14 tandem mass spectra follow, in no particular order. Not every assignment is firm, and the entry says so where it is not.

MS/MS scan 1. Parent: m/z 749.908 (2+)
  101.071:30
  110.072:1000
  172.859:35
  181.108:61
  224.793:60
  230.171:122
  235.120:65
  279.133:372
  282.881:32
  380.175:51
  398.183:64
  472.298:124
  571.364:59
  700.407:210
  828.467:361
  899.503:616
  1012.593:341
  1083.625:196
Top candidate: (+229.16)-IEVEQALAHPY
Match confidence: confident
Alternatives: none
Calculated mass: 1497.8030 Da
Species: Homo sapiens
Fragment assignments:
- Imm-Q, 101.071
- Imm-H, 110.072
- cleaved tag, 230.171
- internal-HP, 235.120
- y2, 279.133
- y3-H2O, 398.183
- b2, 472.298
- b3, 571.364
- b4, 700.407
- b5, 828.467
- b6, 899.503
- b7, 1012.593
- b8, 1083.625

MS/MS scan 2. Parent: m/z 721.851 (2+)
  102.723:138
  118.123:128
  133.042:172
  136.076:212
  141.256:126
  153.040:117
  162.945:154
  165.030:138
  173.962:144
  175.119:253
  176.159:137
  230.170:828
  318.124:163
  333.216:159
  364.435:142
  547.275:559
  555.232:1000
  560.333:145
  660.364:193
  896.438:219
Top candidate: (+229.16)-MADLIDGYC(+57.02)R
Match confidence: leaning
Alternatives: none
Fragment assignments:
- Imm-C(cam), 133.042
- Imm-Y, 136.076
- y1, 175.119
- cleaved tag, 230.170
- y2-NH3, 318.124
- a1, 333.216
- b3, 547.275
- y4, 555.232
- b4, 660.364
- y7, 896.438

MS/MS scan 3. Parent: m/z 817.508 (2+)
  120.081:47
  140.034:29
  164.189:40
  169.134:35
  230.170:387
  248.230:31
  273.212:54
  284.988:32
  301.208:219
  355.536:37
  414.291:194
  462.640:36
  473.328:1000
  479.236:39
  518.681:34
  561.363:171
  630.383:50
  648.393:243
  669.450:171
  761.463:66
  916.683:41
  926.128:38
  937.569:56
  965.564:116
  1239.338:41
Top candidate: (+229.16)-ALFSIGFPVPK(+229.16)
Match confidence: confident
Alternatives: none
Calculated mass: 1633.0009 Da
Species: Homo sapiens
Fragment assignments:
- Imm-F, 120.081
- cleaved tag, 230.170
- a1, 273.212
- b1, 301.208
- b2, 414.291
- y2, 473.328
- b3, 561.363
- b4-H2O, 630.383
- b4, 648.393
- y4, 669.450
- a7, 937.569
- b7, 965.564

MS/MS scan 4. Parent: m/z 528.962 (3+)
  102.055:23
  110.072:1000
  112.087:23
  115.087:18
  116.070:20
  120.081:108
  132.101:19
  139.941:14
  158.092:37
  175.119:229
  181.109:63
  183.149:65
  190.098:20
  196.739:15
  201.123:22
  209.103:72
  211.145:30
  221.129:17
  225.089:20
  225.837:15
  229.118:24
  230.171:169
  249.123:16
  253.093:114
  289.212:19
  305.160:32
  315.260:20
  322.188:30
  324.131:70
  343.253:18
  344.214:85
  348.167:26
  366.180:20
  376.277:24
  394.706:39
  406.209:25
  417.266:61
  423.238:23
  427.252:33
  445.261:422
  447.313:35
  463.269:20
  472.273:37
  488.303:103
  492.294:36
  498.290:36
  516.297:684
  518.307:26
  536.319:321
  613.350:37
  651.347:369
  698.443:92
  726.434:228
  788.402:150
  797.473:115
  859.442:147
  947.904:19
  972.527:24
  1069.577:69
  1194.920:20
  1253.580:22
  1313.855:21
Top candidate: (+229.16)-NTAPLAHDLTFR
Match confidence: confident
Alternatives: none
Calculated mass: 1583.8623 Da
Species: Homo sapiens
Fragment assignments:
- Imm-H, 110.072
- Imm-R-NH3, 112.087
- Imm-F, 120.081
- y1-NH3, 158.092
- y1, 175.119
- internal-AH-CO, 181.109
- internal-PL-CO, 183.149
- internal-DL-CO, 201.123
- internal-AH, 209.103
- internal-PL, 211.145
- internal-TF-CO, 221.129
- internal-DL, 229.118
- cleaved tag, 230.171
- internal-TF, 249.123
- internal-HD, 253.093
- y2-NH3, 305.160
- y2, 322.188
- internal-AHD, 324.131
- b1, 344.214
- internal-HDL, 366.180
- y6²⁺, 394.706
- y3-NH3, 406.209
- a2, 417.266
- y3, 423.238
- b2-H2O, 427.252
- b2, 445.261
- a3, 488.303
- b3-H2O, 498.290
- b3, 516.297
- y4-H2O, 518.307
- y4, 536.319
- b4, 613.350
- y5, 651.347
- a5, 698.443
- b5, 726.434
- y6, 788.402
- b6, 797.473
- y7, 859.442
- y8, 972.527
- y9, 1069.577

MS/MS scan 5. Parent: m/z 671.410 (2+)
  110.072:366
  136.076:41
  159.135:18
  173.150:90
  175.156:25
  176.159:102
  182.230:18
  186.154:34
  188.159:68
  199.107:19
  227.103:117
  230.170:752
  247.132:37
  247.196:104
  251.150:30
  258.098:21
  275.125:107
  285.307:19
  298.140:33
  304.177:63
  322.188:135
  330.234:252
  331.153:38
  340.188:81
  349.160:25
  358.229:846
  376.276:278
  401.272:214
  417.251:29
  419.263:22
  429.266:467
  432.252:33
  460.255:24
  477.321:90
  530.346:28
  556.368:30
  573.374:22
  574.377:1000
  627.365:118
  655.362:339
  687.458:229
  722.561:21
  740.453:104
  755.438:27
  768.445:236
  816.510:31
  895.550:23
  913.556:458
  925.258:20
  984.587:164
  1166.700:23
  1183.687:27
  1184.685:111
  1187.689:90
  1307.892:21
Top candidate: (+229.16)-QAPELPTK(+229.16)
Match confidence: confident
Alternatives: none
Calculated mass: 1340.8069 Da
Species: Homo sapiens
Fragment assignments:
- internal-PT, 199.107
- internal-PE, 227.103
- cleaved tag, 230.170
- internal-APE, 298.140
- a1, 330.234
- internal-PEL, 340.188
- b1, 358.229
- y1, 376.276
- a2, 401.272
- b2, 429.266
- y2, 477.321
- y3-H2O, 556.368
- y3, 574.377
- a4, 627.365
- b4, 655.362
- y4, 687.458
- a5, 740.453
- b5, 768.445
- y5, 816.510
- y6-H2O, 895.550
- y6, 913.556
- y7, 984.587

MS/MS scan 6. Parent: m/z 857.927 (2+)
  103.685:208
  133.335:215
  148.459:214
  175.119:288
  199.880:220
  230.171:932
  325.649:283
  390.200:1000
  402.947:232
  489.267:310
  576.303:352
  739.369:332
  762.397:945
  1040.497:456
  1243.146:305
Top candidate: (+229.16)-C(+57.02)VSYVDSIQQMR
Match confidence: confident
Alternatives: none
Calculated mass: 1713.8381 Da
Species: Homo sapiens
Fragment assignments:
- y1, 175.119
- cleaved tag, 230.171
- b1, 390.200
- b2, 489.267
- b3, 576.303
- b4, 739.369
- y6, 762.397
- b7, 1040.497

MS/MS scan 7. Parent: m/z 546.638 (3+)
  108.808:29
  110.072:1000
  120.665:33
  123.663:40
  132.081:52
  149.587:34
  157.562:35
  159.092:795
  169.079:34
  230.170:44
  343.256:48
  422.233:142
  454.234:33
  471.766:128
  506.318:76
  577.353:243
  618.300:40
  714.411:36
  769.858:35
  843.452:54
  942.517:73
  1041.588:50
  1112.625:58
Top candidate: (+229.16)-LYAHEVVAHWIA
Match confidence: confident
Alternatives: none
Calculated mass: 1636.8929 Da
Species: Homo sapiens
Fragment assignments:
- Imm-H, 110.072
- Imm-W, 159.092
- cleaved tag, 230.170
- b1, 343.256
- b5²⁺, 422.233
- b6²⁺, 471.766
- b2, 506.318
- b3, 577.353
- b4, 714.411
- b5, 843.452
- b6, 942.517
- b7, 1041.588
- b8, 1112.625

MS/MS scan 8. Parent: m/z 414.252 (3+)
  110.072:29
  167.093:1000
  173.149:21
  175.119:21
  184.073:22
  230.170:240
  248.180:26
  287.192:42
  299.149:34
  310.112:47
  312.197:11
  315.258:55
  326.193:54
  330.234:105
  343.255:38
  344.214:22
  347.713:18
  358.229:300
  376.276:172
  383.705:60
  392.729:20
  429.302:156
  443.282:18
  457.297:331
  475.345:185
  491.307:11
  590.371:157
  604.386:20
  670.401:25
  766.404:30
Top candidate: (+229.16)-GAVH(+57.02)DVK(+229.16)
Match confidence: fairly confident
Alternatives: none
Calculated mass: 1239.7341 Da
Species: Homo sapiens
Fragment assignments:
- Imm-H, 110.072
- cleaved tag, 230.170
- b1, 287.192
- internal-H(+57.02)D, 310.112
- b4²⁺, 326.193
- a2, 330.234
- b2, 358.229
- y1, 376.276
- b5²⁺, 383.705
- y4²⁺, 392.729
- a3, 429.302
- b3, 457.297
- y2, 475.345
- y3, 590.371
- b5, 766.404

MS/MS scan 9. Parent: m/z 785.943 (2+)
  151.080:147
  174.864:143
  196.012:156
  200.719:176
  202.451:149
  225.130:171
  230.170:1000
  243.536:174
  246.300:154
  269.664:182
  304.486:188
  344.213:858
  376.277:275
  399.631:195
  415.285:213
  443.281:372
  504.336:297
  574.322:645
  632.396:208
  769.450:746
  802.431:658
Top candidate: (+229.16)-NVMIDHQQK(+229.16)
Match confidence: confident
Alternatives: none
Calculated mass: 1569.8703 Da
Species: Homo sapiens
Fragment assignments:
- cleaved tag, 230.170
- b1, 344.213
- y1, 376.277
- a2, 415.285
- b2, 443.281
- y2, 504.336
- b3, 574.322
- y3, 632.396
- y4, 769.450
- b5, 802.431

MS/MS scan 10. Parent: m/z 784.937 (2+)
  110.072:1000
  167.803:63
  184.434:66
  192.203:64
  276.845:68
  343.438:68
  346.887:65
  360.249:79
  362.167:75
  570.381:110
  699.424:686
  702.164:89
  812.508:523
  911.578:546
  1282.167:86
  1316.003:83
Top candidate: (+229.16)-NIIELVHQVSMG
Match confidence: leaning
Alternatives: none
Fragment assignments:
- Imm-H, 110.072
- b3, 570.381
- b4, 699.424
- b5, 812.508
- b6, 911.578

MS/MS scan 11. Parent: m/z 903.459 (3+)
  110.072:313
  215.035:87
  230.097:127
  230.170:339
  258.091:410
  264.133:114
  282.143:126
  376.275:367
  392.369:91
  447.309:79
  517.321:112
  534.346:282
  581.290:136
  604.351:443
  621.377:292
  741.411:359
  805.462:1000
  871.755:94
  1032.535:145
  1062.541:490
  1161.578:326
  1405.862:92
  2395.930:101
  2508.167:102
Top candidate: (+229.16)-TSVSHYGAEPTTVSPC(+57.02)PSSSAK(+229.16)
Match confidence: confident
Alternatives: none
Calculated mass: 2707.3529 Da
Species: Homo sapiens
Fragment assignments:
- Imm-H, 110.072
- internal-PC(+57.02)-CO, 230.097
- cleaved tag, 230.170
- internal-PC(+57.02), 258.091
- y1, 376.275
- y2, 447.309
- b3, 517.321
- y3, 534.346
- b9²⁺, 581.290
- b4, 604.351
- y4, 621.377
- b5, 741.411
- y6, 805.462
- b8, 1032.535
- y8, 1062.541
- b9, 1161.578

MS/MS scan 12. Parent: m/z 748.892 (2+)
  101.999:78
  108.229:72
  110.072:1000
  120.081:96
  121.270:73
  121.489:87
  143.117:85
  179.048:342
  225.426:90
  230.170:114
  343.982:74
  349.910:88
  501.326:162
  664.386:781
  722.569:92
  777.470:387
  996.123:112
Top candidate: (+229.16)-SLAYIHSFGIC(+57.02)
Match confidence: leaning
Alternatives: none
Fragment assignments:
- Imm-H, 110.072
- Imm-F, 120.081
- y1, 179.048
- cleaved tag, 230.170
- b3, 501.326
- b4, 664.386
- b5, 777.470

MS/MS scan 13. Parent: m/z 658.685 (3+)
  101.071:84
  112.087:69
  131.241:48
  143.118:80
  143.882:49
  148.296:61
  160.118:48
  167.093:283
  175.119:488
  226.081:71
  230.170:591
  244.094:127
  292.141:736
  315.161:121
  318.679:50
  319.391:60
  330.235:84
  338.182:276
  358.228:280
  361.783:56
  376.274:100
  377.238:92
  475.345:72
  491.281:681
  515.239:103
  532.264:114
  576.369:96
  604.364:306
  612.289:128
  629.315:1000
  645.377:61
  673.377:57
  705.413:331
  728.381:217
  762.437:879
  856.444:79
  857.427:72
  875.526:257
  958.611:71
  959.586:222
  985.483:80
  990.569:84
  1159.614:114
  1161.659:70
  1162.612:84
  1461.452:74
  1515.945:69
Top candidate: (+229.16)-FNLTGLNEQVPH(+57.02)YR
Match confidence: fairly confident
Alternatives: none
Calculated mass: 1973.0322 Da
Species: Homo sapiens
Fragment assignments:
- Imm-Q, 101.071
- Imm-R-NH3, 112.087
- y1, 175.119
- internal-NE-H2O, 226.081
- cleaved tag, 230.170
- internal-NE, 244.094
- internal-PH(+57.02), 292.141
- y4²⁺, 315.161
- y2, 338.182
- b1, 377.238
- b2, 491.281
- y3-NH3, 515.239
- y3, 532.264
- a3, 576.369
- b3, 604.364
- y4-NH3, 612.289
- y4, 629.315
- b4, 705.413
- y5, 728.381
- b5, 762.437
- y6, 856.444
- b6, 875.526
- y7, 985.483

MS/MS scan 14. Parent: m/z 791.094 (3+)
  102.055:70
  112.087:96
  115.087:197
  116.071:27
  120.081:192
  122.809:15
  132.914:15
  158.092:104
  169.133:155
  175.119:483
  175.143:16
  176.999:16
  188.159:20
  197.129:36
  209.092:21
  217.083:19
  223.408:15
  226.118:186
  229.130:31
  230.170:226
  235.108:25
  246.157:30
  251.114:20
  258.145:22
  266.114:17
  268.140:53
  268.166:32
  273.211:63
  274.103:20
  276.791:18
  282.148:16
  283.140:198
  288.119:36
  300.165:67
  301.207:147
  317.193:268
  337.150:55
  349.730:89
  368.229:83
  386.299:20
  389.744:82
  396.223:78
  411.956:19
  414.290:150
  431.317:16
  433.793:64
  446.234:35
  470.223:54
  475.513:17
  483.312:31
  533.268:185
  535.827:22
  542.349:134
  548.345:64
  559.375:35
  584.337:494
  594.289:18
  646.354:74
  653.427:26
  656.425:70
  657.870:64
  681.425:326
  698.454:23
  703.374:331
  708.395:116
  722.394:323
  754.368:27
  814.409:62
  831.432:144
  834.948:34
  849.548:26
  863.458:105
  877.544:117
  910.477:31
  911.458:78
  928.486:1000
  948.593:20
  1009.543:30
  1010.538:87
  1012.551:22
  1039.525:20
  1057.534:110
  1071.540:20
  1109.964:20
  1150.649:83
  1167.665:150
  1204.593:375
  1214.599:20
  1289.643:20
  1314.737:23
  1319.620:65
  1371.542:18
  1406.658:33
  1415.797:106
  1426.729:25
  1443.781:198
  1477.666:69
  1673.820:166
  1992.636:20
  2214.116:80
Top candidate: (+229.16)-ALQRPVASDFEPQGLSEAAR
Match confidence: confident
Alternatives: none
Calculated mass: 2370.2495 Da
Species: Homo sapiens
Fragment assignments:
- Imm-E, 102.055
- Imm-R-NH3, 112.087
- Imm-F, 120.081
- y1-NH3, 158.092
- internal-PV-CO, 169.133
- y1, 175.119
- internal-PV, 197.129
- internal-SE, 217.083
- internal-PQ, 226.118
- y2-NH3, 229.130
- cleaved tag, 230.170
- y2, 246.157
- internal-VAS, 258.145
- internal-PVA, 268.166
- a1, 273.211
- internal-ASD, 274.103
- internal-PQG, 283.140
- internal-SEA, 288.119
- y3-NH3, 300.165
- b1, 301.207
- y3, 317.193
- b4²⁺, 349.730
- a2, 386.299
- b5-NH3²⁺, 389.744
- internal-PQGL, 396.223
- b2, 414.290
- y4, 446.234
- internal-PVASD, 470.223
- b7²⁺, 483.312
- y5, 533.268
- b3, 542.349
- b9²⁺, 584.337
- y11-NH3²⁺, 594.289
- y6, 646.354
- b10²⁺, 657.870
- b4-NH3, 681.425
- b4, 698.454
- y7, 703.374
- b11²⁺, 722.394
- y8-NH3, 814.409
- y8, 831.432
- b13²⁺, 834.948
- b14²⁺, 863.458
- b6-NH3, 877.544
- y9-H2O, 910.477
- y9-NH3, 911.458
- y9, 928.486
- b7-NH3, 948.593
- y10-H2O, 1039.525
- y10, 1057.534
- b9-NH3, 1150.649
- b9, 1167.665
- y11, 1204.593
- b10, 1314.737
- y12, 1319.620
- y13, 1406.658
- b11, 1443.781
- y16, 1673.820

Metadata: The biological source of the sample is Homo sapiens. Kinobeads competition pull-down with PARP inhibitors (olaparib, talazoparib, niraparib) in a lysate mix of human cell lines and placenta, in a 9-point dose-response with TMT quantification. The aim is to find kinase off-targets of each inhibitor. Lysate mix (HEK293, K-562, placenta, HepG2) incubated with kinobeads and inhibitor dose series (30 uM start, 5-fold dilution); TMT labelled, no offline fractionation, Orbitrap LC-MS/MS. Enzyme used for proteolysis: trypsin.